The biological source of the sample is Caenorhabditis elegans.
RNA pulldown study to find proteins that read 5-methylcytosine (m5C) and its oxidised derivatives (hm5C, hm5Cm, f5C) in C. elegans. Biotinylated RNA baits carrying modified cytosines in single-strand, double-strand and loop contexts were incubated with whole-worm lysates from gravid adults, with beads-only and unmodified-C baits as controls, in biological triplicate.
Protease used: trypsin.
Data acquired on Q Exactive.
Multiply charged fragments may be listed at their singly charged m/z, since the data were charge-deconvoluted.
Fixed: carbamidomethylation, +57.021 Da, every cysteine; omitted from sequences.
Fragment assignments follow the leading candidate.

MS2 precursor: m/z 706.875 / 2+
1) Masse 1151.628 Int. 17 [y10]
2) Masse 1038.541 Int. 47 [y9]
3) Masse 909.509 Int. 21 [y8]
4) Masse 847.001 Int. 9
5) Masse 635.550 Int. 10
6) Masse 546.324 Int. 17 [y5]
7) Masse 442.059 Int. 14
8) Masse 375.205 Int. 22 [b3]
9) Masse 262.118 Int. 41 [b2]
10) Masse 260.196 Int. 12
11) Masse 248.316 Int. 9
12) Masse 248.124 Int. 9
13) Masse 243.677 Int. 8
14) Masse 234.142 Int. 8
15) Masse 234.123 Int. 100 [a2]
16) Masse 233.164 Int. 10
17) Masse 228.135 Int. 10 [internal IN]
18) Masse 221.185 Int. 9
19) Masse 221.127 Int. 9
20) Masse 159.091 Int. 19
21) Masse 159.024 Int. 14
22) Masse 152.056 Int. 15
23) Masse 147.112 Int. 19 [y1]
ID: NFLESYLAINTK
Confidence: very likely, 90%
Close rivals: none
Formula: C65H101N15O20
Theoretical neutral mass: 1411.7347 Da
Explained intensity: 65%
Backbone bonds with an ion: 5 of 11
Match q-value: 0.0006
From protein: AT-rich interactive domain-containing protein arid-1 (arid-1, A0A0K3AXH1)
Residues: 735-746
Protein's organism: Caenorhabditis elegans